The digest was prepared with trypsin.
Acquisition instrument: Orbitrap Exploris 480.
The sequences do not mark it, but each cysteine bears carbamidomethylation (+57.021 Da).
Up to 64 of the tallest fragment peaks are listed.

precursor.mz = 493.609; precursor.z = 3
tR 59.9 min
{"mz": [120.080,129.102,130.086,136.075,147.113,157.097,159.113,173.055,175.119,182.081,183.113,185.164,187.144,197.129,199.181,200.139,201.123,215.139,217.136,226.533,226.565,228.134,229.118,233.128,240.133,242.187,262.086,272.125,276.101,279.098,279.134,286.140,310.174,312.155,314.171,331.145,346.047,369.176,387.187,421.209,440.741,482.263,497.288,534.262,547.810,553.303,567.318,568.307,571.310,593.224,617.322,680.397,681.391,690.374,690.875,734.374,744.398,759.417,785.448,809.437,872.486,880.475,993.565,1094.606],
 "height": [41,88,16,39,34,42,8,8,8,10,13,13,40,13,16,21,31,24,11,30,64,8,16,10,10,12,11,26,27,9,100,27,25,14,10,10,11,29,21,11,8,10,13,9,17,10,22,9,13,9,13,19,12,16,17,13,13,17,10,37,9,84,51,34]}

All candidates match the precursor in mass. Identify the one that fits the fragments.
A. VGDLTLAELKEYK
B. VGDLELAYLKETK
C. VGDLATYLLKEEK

A
How many b and y ions does each candidate match? 14 for A, 6 for B and 6 for C.

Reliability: 99%
Interpreted peaks:
129.102,a2
130.086,y1-NH3
136.075,immonium Y
147.113,y1
157.097,b2
173.055,internal-GD
187.144,internal-LT-CO
197.129,internal-LT-H2O
201.123,internal-DL-CO
215.139,internal-LT
229.118,internal-DL
242.187,internal-LK
272.125,b3
286.140,internal-GDL
310.174,y2
314.171,internal-LAE
387.187,internal-GDLT
421.209,y3-H2O
440.741,y7^2
497.288,y8^2
547.810,y9^2
567.318,y4
680.397,y5
690.374,y12^2
690.875,y12^2 13C
809.437,y6
880.475,y7
993.565,y8
1094.606,y9